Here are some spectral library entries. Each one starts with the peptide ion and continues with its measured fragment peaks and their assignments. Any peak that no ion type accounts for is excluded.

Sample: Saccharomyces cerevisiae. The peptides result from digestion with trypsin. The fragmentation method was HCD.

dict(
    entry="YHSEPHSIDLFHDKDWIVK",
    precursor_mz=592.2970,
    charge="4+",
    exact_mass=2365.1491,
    peaks=[
    (110.072,1000,"immonium H"),
    (120.081,660,"immonium F"),
    (129.103,615,"y1-H2O"),
    (130.087,486,"y1-NH3"),
    (136.076,884,"immonium Y"),
    (147.113,615,"y1"),
    (159.092,195,"immonium W"),
    (246.183,265,"y2"),
    (301.131,548,"b2"),
    (517.211,135,"b4"),
    (533.736,212,"b9²⁺"),
    (545.347,101,"y4"),
    (689.358,141,"y17³⁺"),
    (788.463,133,"y6"),
    (808.422,226,"y13²⁺"),
    (903.498,166,"y7")
]
)
Estimated probability: 0.99

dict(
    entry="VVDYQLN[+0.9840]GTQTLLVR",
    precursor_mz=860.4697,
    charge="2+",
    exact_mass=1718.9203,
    peaks=[
    (101.071,124,"immonium Q"),
    (136.077,117,"immonium Y"),
    (171.150,318,"a2"),
    (175.120,209,"y1"),
    (197.129,38,"TL-H2O internal"),
    (199.145,204,"b2"),
    (214.155,36,"QL-CO internal"),
    (215.104,47,"VD internal"),
    (215.141,38,"TL internal"),
    (242.153,33,"QL internal"),
    (251.104,221,"DY-CO internal"),
    (274.190,42,"y2"),
    (279.099,119,"DY internal"),
    (292.131,134,"YQ internal"),
    (314.172,392,"b3"),
    (378.167,58,"VDY internal"),
    (387.271,54,"y3"),
    (407.159,195,"DYQ internal"),
    (449.243,100,"a4"),
    (477.238,64,"b4"),
    (500.359,45,"y4"),
    (506.228,106,"VDYQ internal"),
    (520.245,64,"DYQL internal"),
    (558.328,48,"y10²⁺"),
    (601.410,66,"y5"),
    (605.301,50,"b5"),
    (613.350,63,"y11-H2O²⁺"),
    (729.466,71,"y6"),
    (816.378,43,"b7-NH3"),
    (830.517,103,"y7"),
    (887.537,389,"y8"),
    (984.546,44,"y9-H2O"),
    (985.542,72,"y9-NH3"),
    (1002.562,1000,"y9"),
    (1098.630,50,"y10-NH3"),
    (1115.645,707,"y10"),
    (1226.687,94,"y11-NH3"),
    (1243.721,219,"y11"),
    (1406.784,91,"y12"),
    (1521.815,154,"y13")
]
)
Estimated probability: 0.99